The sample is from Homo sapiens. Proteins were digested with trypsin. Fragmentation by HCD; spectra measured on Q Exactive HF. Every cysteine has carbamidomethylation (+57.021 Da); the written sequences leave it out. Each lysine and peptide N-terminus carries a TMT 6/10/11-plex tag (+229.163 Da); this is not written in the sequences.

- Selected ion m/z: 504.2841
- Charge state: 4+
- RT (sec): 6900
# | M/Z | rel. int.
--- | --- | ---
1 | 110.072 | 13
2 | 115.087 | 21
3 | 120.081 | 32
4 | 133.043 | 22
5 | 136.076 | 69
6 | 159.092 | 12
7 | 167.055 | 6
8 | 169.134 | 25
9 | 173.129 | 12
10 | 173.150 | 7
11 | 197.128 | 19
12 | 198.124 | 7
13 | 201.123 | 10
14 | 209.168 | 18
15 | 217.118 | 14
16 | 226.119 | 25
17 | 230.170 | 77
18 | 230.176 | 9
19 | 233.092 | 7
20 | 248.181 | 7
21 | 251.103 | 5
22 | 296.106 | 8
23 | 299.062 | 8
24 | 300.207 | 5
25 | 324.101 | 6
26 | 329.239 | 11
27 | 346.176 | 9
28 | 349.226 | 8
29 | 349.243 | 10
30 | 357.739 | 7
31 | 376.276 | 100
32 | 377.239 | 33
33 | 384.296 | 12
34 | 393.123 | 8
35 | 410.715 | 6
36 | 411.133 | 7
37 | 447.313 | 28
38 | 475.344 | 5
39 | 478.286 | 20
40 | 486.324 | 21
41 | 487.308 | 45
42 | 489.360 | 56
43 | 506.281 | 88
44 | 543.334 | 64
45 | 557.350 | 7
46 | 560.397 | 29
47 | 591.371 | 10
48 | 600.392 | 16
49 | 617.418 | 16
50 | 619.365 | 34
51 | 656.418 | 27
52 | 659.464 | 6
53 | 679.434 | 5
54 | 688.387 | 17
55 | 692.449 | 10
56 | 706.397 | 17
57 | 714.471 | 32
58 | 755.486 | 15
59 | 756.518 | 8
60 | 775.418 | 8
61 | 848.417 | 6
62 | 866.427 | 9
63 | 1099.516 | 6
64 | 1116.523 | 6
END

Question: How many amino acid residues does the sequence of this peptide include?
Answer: A total of 13 residues.

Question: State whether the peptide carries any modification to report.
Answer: No, none to report.

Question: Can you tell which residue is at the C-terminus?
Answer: Lysine, symbol K.

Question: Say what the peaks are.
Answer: 376.276 y1, 489.360 y2, 617.418 y3, 714.471 y4, 357.739 y4²⁺, 377.239 b1, 506.281 b2, 619.365 b3, 706.397 b4, 866.427 b5, 1116.523 b7, 600.392 y3-NH3, 349.226 y4-NH3²⁺, 688.387 b4-H2O, 848.417 b5-H2O, 349.243 a1, 478.286 a2, 591.371 a3, 173.129 int(LS-CO), 198.124 int(PQ-CO), 201.123 int(LS), 226.119 int(PQ), 233.092 int(YS-H2O), 251.103 int(YS), 296.106 int(CY-CO), 324.101 int(CY), 393.123 int(SCY-H2O), 411.133 int(SCY), 120.081 immonium F, 133.043 immonium C(cam), 136.076 immonium Y, 230.170 tag ion

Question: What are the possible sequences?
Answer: FELSCYSLAPQIK
Confidence in the match: confident, 99%
Also possible: none

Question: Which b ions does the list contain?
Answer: b1, b2, b3, b4, b5 and b7.

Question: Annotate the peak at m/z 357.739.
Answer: m/z 357.739 is identified as y4²⁺, representing the last 4 residues (PQIK), charge 2+.

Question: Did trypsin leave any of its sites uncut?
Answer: None were missed.